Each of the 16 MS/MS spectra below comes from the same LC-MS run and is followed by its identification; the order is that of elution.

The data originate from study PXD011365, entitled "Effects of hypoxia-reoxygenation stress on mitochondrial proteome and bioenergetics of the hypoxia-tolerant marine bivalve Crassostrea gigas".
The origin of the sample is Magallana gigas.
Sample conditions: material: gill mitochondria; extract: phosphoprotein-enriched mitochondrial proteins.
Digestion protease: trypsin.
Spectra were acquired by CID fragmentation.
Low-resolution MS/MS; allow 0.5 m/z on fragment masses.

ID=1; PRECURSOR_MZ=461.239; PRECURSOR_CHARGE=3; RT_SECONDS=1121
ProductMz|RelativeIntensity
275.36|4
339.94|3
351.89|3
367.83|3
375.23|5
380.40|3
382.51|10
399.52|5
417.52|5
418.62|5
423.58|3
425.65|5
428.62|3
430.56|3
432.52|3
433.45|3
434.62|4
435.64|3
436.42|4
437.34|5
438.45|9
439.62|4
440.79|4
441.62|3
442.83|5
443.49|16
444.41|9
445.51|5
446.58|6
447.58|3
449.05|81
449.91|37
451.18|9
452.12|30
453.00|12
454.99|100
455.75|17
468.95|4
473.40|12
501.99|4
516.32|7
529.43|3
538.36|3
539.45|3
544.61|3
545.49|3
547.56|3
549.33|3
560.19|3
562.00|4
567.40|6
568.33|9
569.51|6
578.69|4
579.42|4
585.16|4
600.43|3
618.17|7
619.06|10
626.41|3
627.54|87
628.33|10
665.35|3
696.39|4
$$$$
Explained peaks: y3 438.45, b5-NH3 568.33, y10 2+ 627.54, y5 696.39
Candidate sequences:
  KPVEMTEEYKK (99%)
PTMs: none | Bonds covered: 3 of 10 | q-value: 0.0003

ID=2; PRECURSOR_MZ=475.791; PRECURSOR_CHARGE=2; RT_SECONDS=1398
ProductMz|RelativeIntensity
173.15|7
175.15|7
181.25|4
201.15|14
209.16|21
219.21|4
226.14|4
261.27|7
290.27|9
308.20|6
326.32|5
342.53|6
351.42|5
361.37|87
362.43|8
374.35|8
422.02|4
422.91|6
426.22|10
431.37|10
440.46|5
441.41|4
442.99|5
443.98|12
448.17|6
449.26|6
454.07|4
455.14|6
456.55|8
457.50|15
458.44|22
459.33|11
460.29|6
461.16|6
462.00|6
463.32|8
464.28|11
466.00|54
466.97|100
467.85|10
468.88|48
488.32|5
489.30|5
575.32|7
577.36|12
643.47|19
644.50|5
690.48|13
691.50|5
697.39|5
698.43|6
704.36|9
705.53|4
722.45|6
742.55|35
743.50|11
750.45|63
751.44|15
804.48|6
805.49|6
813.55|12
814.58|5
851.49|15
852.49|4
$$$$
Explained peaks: a2 181.25, b2 209.16, y2 261.27, b3-H2O 290.27, b3 308.20, y3 374.35, b5 464.28, p-H2O 2+ 466.97, b6 577.36, y6 643.47, y6 iso1 644.50, b7 690.48, b7 iso1 691.50, y7 742.55, y7 iso1 743.50, b8 804.48, y8 813.55, y8 iso1 814.58
Candidate sequences:
  HAVGVIINK (99%)
PTMs: none | Bonds covered: 7 of 8 | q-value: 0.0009

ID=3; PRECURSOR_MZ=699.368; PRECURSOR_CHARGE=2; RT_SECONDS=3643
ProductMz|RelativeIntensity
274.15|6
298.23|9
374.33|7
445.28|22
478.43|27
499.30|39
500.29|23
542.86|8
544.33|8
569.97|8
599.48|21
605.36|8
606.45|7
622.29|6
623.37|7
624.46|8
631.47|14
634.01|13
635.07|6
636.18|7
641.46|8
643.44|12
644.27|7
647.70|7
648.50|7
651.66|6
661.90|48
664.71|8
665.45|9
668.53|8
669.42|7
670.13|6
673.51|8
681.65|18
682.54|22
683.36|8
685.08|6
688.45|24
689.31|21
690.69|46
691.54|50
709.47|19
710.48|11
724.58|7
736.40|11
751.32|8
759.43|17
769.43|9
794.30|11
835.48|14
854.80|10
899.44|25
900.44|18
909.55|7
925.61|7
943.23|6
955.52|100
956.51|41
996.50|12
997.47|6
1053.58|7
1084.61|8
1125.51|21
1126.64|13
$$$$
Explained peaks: a5 445.28, y4 499.30, y11 2+ 605.36, p-H2O 2+ 690.69, y6 709.47, y6 iso1 710.48, b8-NH3 769.43, b9 899.44, b9 iso1 900.44, y8 925.61, b10 996.50, b10 iso1 997.47, y9 1053.58
Candidate sequences:
  STGVQTDPIPLNR (90%)
PTMs: none | Bonds covered: 6 of 12 | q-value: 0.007

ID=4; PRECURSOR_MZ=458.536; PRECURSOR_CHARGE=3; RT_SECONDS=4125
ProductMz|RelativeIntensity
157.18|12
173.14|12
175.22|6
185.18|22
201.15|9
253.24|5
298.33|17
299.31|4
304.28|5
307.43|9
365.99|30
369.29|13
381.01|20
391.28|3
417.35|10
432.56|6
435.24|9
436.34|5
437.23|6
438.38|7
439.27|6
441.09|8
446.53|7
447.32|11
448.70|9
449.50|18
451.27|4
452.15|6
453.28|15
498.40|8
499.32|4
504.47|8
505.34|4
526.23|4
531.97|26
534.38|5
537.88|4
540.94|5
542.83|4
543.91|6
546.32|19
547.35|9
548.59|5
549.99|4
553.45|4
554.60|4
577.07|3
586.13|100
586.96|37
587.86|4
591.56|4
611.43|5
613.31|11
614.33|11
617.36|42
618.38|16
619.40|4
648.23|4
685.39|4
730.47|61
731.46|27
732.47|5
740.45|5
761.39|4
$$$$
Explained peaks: y1-H2O 157.18, y1 175.22, y4 2+ or b5 2+ 307.43, y5 2+ 381.01, y3-H2O 435.24, y3 453.28, b8 2+ 542.83, y4 613.31, b6 761.39
Candidate sequences:
  THFVEFC[Carbamidomethyl]YDR (90%)
PTMs: carbamidomethylation on C7 | Bonds covered: 5 of 9 | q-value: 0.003

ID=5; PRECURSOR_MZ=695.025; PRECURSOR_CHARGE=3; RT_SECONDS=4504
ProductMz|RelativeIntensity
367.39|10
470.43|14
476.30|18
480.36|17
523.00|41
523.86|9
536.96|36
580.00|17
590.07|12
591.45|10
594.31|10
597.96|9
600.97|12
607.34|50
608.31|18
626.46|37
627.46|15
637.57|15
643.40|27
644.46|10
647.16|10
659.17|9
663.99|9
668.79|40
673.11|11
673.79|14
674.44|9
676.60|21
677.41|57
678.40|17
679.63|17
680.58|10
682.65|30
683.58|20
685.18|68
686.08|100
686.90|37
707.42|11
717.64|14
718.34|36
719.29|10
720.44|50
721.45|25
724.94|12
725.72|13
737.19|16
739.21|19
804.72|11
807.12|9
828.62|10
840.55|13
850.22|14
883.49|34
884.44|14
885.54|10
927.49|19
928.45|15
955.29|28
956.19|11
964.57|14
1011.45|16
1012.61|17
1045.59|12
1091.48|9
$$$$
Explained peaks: b8-H2O 2+ 470.43, y4 476.30, b4 480.36, b9 2+ 536.96, b10 2+ 600.97, y5 607.34, y5 iso1 608.31, b5-NH3 626.46, b5-NH3 iso1 627.46, b5 643.40, b5 iso1 644.46, b11 2+ 682.65, y6 720.44, y6 iso1 721.45, b12 2+ 739.21, b13 2+ 804.72, b7 828.62, y7 883.49, y7 iso1 884.44, b16 2+ or y16-H2O 2+ 955.29, y8 1011.45
Candidate sequences:
  RPILYGKEDQYIMSVDR (99%)
PTMs: none | Bonds covered: 8 of 16 | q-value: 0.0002

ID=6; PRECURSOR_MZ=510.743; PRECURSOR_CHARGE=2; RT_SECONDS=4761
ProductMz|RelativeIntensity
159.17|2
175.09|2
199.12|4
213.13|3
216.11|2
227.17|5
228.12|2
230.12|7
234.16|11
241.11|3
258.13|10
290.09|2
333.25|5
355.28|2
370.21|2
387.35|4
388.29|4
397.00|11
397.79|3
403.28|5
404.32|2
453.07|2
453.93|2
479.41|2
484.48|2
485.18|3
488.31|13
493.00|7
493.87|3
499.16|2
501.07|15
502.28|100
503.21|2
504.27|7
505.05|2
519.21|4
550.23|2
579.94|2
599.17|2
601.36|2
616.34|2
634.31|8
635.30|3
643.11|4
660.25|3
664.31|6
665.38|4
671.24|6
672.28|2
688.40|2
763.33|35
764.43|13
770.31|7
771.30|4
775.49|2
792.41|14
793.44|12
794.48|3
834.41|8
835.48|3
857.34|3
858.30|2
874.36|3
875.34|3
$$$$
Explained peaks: a2 230.12, y2 234.16, b2 258.13, y3 333.25, y4 519.21, y5-H2O 616.34, y5 634.31, y5 iso1 635.30, a5 660.25, y6 763.33, y6 iso1 764.43, y7 834.41, y7 iso1 835.48, b7 874.36
Candidate sequences:
  WAEDWVSK (99%)
PTMs: none | Bonds covered: 7 of 7 | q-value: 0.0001

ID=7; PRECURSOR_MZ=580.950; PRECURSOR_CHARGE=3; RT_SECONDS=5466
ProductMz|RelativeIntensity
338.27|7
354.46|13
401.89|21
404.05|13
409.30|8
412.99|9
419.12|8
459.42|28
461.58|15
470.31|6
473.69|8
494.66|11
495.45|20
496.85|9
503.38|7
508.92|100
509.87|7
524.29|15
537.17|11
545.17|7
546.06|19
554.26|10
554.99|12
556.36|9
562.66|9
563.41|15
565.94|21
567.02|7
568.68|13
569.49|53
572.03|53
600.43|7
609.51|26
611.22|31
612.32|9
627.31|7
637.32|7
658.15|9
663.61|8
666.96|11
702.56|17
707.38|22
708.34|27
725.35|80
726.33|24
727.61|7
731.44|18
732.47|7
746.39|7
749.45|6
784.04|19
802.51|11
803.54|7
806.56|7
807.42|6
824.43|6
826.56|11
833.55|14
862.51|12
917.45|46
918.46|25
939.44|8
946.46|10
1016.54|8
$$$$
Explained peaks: y2 338.27, b7 2+ 401.89, y3 409.30, y7 2+ 412.99, b8 2+ 459.42, y8 2+ 470.31, b9 2+ 508.92, y4 524.29, a5 556.36, b10 2+ 565.94, b11-H2O 2+ 600.43, b11 2+ 609.51, y5 611.22, y5 iso1 612.32, b12 2+ 666.96, b13 2+ 702.56, y6-H2O 707.38, y6-NH3 708.34, y6 725.35, y6 iso1 726.33, b6 731.44, b6 iso1 732.47, b14 2+ 784.04, b7 or y14 2+ 802.51, y7 824.43, b8 917.45, b8 iso1 918.46, y8 939.44, b9 1016.54
Candidate sequences:
  HIIGYFADVNSDAYR (99%)
PTMs: none | Bonds covered: 9 of 14 | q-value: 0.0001

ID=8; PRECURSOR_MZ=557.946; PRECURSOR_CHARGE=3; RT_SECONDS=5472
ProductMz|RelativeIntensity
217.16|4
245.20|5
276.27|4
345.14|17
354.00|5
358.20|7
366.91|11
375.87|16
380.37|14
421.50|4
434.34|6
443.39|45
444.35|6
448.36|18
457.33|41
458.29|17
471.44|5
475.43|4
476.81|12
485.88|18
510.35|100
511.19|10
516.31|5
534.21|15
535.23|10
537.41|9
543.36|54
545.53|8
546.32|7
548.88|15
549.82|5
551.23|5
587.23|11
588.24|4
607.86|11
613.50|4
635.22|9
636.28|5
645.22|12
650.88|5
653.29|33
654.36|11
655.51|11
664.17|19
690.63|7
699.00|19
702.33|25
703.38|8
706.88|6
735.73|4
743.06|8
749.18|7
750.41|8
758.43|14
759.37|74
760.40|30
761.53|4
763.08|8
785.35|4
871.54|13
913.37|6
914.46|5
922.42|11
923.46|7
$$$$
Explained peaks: b2 276.27, y3 345.14, b6 2+ 375.87, y7 2+ 380.37, b7-H2O 2+ 448.36, b7 2+ 457.33, y4 458.29, b8-H2O 2+ 476.81, b8 2+ 485.88, y9 2+ 510.35, b4-H2O or b9-H2O 2+ 534.21, b9 2+ 543.36, y5 587.23, y5 iso1 588.24, b10 2+ 607.86, b5-H2O 635.22, b5 653.29, b5 iso1 654.36, b11 2+ 664.17, y12 2+ 699.00, y6 702.33, y6 iso1 703.38, b6 750.41, y7 759.37, y7 iso1 760.40, y13 2+ 763.08, b7 913.37, y8 922.42, y8 iso1 923.46
Candidate sequences:
  FKFETPYGDELPTK (99%)
PTMs: none | Bonds covered: 9 of 13 | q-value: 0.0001

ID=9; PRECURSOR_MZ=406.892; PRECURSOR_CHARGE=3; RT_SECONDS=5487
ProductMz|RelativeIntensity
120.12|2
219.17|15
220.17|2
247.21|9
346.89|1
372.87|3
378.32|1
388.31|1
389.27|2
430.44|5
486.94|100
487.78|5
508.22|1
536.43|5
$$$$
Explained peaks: a2 219.17, b2 247.21, y6 2+ 372.87, y7 2+ 430.44, y8 2+ 486.94, y9 2+ 536.43
Candidate sequences:
  FVIDVYHGIR (90%)
PTMs: none | Bonds covered: 4 of 9 | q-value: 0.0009

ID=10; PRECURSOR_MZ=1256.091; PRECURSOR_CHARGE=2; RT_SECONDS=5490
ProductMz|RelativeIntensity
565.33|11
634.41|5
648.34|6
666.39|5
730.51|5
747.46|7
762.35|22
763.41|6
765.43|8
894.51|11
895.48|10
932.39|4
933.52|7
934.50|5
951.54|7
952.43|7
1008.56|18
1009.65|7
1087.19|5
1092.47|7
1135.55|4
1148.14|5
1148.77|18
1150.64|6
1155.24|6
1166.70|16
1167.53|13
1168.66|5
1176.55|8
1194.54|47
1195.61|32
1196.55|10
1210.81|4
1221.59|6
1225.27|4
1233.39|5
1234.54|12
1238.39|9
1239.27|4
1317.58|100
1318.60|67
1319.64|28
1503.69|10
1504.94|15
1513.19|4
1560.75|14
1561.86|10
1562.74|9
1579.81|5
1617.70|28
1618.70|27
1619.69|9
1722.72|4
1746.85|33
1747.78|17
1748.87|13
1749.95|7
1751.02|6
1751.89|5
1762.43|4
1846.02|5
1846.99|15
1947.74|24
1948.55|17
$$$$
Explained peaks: b5 565.33, y5 634.41, b6-H2O 648.34, b6 666.39, b7-H2O 747.46, y7 762.35, y7 iso1 763.41, b7 765.43, b8 894.51, y9 932.39, b9-H2O 933.52, b9 951.54, b10 1008.56, b10 iso1 1009.65, y10 1092.47, y21 2+ 1148.77, b11-H2O 1176.55, b11 1194.54, b11 iso1 1195.61, y12 1317.58, y12 iso1 1318.60, y13 1503.69, y14 1560.75, y14 iso1 1561.86, b14 1579.81, y15 1617.70, y15 iso1 1618.70, y16 1746.85, y16 iso1 1747.78
Candidate sequences:
  TNHLVTVEGGWPQC[Carbamidomethyl]GIGAEVC[Carbamidomethyl]AR (99%)
PTMs: carbamidomethylation on C14 and carbamidomethylation on C21 | Bonds covered: 12 of 22 | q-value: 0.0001

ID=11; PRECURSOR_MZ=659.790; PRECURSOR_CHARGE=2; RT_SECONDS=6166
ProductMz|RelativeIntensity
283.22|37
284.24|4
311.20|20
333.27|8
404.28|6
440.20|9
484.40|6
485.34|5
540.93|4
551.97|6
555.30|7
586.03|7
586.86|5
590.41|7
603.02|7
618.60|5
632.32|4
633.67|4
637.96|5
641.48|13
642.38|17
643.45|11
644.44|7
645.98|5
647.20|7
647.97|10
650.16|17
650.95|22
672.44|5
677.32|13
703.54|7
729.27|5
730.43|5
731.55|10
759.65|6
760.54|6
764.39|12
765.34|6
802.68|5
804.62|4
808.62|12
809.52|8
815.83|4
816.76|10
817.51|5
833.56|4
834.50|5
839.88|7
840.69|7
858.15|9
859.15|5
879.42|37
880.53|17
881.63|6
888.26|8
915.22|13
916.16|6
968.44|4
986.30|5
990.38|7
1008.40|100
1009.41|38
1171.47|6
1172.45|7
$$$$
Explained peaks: a2 283.22, b2 311.20, y2 333.27, y3 404.28, b3 440.20, b4 555.30, y4 590.41, b5 642.38, p-H2O 2+ 650.95, y5 677.32, b6 729.27, y6 764.39, y6 iso1 765.34, y7 879.42, y7 iso1 880.53, b7 915.22, b7 iso1 916.16, b8-H2O 968.44, b8 986.30, y8-H2O 990.38, y8 1008.40, y8 iso1 1009.41, y9 1171.47, b9 1172.45
Candidate sequences:
  FYEDSSWAWK (99%)
PTMs: none | Bonds covered: 9 of 9 | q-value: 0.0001

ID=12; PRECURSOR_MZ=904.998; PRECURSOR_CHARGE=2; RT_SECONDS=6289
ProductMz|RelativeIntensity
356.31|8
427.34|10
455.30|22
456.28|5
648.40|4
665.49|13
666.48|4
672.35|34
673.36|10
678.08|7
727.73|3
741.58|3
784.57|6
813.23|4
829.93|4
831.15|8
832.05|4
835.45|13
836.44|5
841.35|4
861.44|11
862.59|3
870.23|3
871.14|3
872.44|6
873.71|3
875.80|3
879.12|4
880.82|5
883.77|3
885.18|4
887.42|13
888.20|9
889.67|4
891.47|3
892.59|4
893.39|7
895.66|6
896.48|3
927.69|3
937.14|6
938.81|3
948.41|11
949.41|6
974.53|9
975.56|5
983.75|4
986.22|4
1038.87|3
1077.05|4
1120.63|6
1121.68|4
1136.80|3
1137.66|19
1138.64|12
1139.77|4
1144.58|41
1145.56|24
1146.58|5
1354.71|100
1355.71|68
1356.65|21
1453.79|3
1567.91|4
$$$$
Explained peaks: b3 356.31, a4 427.34, b4 455.30, b4 iso1 456.28, b6-NH3 648.40, b6 665.49, b6 iso1 666.48, y6 672.35, y6 iso1 673.36, y12 2+ 678.08, y14 2+ 784.57, y7 835.45, y7 iso1 836.44, b8 861.44, b8 iso1 862.59, y8 948.41, y8 iso1 949.41, b9 974.53, b9 iso1 975.56, b10-NH3 1120.63, b10-NH3 iso1 1121.68, b10 1137.66, b10 iso1 1138.64, y10 1144.58, y10 iso1 1145.56, y12 1354.71, y12 iso1 1355.71, y13 1453.79, y14 1567.91
Candidate sequences:
  IQNVPIPVLYPQDANK (90%)
PTMs: none | Bonds covered: 7 of 15 | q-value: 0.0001

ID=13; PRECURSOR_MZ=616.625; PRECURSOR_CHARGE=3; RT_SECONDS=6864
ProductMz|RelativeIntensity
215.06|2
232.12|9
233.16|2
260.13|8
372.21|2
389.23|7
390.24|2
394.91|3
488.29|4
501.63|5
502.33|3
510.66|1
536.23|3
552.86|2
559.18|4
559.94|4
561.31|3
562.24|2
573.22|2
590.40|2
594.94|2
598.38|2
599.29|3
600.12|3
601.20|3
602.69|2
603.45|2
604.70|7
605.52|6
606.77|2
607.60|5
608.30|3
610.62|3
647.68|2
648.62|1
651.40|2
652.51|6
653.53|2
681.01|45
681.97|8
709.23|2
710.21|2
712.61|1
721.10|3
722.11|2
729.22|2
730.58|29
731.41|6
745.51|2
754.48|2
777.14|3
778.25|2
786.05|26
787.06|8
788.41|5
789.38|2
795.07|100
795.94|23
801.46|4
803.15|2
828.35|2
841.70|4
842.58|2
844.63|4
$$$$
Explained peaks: a2 232.12, y2 or b2 260.13, b4 488.29, y4 536.23, b10 2+ 599.29, y5 651.40, y10 2+ 652.51, y11 2+ 681.01, y12 2+ 730.58, b13-H2O 2+ or y13-H2O 2+ 786.05, y6 788.41, y6 iso1 789.38, y13 2+ or b13 2+ 795.07, y14 2+ 844.63
Candidate sequences:
  C[Carbamidomethyl]VEVGWDTLHDEFIK (99%)
PTMs: carbamidomethylation on C1 | Bonds covered: 7 of 14 | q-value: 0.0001

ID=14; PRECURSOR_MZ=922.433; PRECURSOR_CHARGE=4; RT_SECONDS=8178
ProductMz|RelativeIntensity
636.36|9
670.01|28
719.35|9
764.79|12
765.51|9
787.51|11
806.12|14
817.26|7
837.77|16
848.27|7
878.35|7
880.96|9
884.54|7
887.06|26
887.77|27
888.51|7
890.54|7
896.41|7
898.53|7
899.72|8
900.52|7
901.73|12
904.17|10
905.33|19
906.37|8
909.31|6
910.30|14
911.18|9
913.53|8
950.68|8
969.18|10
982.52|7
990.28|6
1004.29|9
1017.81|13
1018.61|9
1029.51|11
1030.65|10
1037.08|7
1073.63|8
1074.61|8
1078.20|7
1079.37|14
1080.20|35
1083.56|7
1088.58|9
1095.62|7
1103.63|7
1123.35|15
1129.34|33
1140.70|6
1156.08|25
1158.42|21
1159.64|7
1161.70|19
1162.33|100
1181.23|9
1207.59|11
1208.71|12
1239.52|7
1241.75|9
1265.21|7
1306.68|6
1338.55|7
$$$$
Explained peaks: y5 636.36, b13 2+ 670.01, y6 765.51, b25 3+ 887.06, b9 890.54, y8 1029.51, b29 3+ 1080.20, b30 3+ 1129.34, y9 or b22 2+ 1158.42, b31 3+ 1162.33, b23 2+ 1208.71, b12 1239.52, b24 2+ 1265.21, b13 1338.55
Candidate sequences:
  KTTSGGDKDEGYVPSNYVATEDTLETYEWFVGK (90%)
PTMs: none | Bonds covered: 11 of 32 | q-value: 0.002

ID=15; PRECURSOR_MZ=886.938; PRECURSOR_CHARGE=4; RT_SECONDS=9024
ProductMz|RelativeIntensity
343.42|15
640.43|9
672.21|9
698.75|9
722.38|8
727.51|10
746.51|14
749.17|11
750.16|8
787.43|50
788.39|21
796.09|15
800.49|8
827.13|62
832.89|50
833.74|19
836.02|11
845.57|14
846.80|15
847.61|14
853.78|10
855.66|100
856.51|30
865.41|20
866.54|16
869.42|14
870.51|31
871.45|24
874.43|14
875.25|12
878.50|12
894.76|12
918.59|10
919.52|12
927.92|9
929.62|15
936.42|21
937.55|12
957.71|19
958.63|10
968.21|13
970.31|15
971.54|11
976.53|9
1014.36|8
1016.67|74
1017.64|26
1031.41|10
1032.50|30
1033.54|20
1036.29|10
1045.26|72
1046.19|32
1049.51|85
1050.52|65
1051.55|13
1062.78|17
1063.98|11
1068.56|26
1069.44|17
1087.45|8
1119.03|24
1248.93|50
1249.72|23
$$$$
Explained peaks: y3 343.42, y6 640.43, y7 727.51, y16 2+ 855.66, b7 865.41, b16 2+ 918.59, y17 2+ or b8-NH3 919.52, b8 936.42, b8 iso1 937.55, y18 2+ 968.21, y9 970.31, y19 2+ 1016.67, b9-H2O 1031.41, b9-NH3 1032.50, b9-NH3 iso1 1033.54, y20 2+ 1045.26, b9 1049.51, b9 iso1 1050.52, y21 2+ 1119.03, y23 2+ 1248.93
Candidate sequences:
  FIDNEFVAIPYFGPPQPGINDNEENSPSLPVK (90%)
PTMs: none | Bonds covered: 12 of 31 | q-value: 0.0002

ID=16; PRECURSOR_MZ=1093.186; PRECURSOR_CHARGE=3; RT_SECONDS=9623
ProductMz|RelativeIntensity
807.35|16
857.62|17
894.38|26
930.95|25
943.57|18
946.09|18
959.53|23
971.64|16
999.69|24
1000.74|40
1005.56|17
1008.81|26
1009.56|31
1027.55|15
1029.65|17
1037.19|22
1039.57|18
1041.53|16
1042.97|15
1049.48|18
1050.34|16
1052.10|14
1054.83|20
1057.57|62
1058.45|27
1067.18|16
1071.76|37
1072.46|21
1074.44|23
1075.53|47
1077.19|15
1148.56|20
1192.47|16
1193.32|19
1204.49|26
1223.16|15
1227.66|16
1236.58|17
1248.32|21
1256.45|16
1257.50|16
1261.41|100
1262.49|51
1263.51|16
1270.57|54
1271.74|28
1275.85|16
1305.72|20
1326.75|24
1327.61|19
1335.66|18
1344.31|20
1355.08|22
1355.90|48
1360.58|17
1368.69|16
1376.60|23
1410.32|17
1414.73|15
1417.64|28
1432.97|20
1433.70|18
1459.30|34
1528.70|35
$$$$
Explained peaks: y7 807.35, b16 2+ 857.62, y8 894.38, b17 2+ 930.95, b18 2+ 959.53, b19 2+ 1008.81, y9 1057.57, y9 iso1 1058.45, b22 2+ 1192.47, y10 1204.49, y11 1261.41, y11 iso1 1262.49, b24-H2O 2+ 1270.57, y12 1360.58, y13 1417.64, b27 2+ 1459.30, b14 1528.70
Candidate sequences:
  LGEAHSQTEM[Oxidation]SDLIGQFGVGFYSSFLVADR (90%)
PTMs: oxidation on M10 | Bonds covered: 10 of 29 | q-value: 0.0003